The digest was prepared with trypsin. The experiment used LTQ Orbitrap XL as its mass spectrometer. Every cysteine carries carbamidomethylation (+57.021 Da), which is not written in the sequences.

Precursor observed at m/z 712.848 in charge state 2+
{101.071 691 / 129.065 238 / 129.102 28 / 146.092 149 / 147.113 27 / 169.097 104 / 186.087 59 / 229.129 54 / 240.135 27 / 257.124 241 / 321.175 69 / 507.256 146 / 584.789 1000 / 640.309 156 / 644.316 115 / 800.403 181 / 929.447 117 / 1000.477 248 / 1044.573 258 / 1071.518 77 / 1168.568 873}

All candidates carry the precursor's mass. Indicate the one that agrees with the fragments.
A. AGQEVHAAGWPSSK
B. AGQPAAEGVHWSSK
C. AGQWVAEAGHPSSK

B fits best.

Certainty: near certain, 99%
Interpreted peaks:
a2: 101.071
b2: 129.065
y1-H2O: 129.102
y1: 147.113
int(PA): 169.097
int(GQ): 186.087
a3: 229.129
int(PAA): 240.135
b3: 257.124
y3: 321.175
y4: 507.256
y11²⁺: 584.789
y12-NH3²⁺: 640.309
y5: 644.316
y7: 800.403
y8: 929.447
y9: 1000.477
y10: 1071.518
y11: 1168.568